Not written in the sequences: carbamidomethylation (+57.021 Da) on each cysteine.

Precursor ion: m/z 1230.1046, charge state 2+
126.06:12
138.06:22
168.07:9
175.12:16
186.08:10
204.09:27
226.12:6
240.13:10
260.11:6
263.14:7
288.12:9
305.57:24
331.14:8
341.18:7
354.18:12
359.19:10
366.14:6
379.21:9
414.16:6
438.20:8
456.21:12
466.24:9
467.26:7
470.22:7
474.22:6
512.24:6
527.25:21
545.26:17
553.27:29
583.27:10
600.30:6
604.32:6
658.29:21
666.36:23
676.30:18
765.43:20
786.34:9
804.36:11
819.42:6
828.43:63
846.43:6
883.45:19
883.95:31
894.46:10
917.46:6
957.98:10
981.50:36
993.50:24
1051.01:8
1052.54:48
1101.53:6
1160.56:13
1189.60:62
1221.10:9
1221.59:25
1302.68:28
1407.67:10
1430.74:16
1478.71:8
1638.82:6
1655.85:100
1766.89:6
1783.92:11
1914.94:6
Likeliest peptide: GSITDAMQPQQLHASEVLSSGFR
Confidence: very strong
PTMs: none
Theoretical neutral mass: 2458.1911 Da
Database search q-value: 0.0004
Source protein: von Willebrand factor A domain-containing protein 1 (Vwa1, Q8R2Z5)
Location: 207-229
Organism: Mus musculus
Order not fixed by the main ion series: G1-I3, P9-Q10, G21-F22
Matched peaks:
175.12	y1+
379.21	y3+
466.24	y4+
553.27	y5+
666.36	y6+
765.43	y7+
894.46	y8+
981.50	y9+
1052.54	y10+
1189.60	y11+
1302.68	y12+
1430.74	y13+
1655.85	y15+
828.43	y15++
1783.92	y16+
1914.94	y17+
957.98	y17++
993.50	y18++
1051.01	y19++
1101.53	y20++
359.19	b4+
474.22	b5+
545.26	b6+
676.30	b7+
804.36	b8+
1407.67	b13+
1478.71	b14+
1638.82	y15-NH3+
819.42	y15-H2O++
1766.89	y16-NH3+
883.45	y16-H2O++
883.95	y16-NH3++
240.13	b3-H2O+
341.18	b4-H2O+
456.21	b5-H2O+
527.25	b6-H2O+
658.29	b7-H2O+
786.34	b8-H2O+
1221.10	p-H2O++
1221.59	p-NH3++
226.12	QP internal
260.11	MQ internal
288.12	TDA internal
331.14	AMQ internal
354.18	QPQ internal
467.26	PQQL internal
604.32	PQQLH internal

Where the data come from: The sample was taken from Mus musculus. Recorded for this sample: treatment: pulsed SILAC heavy lysine diet. Digested with trypsin. Precursors were fragmented using HCD.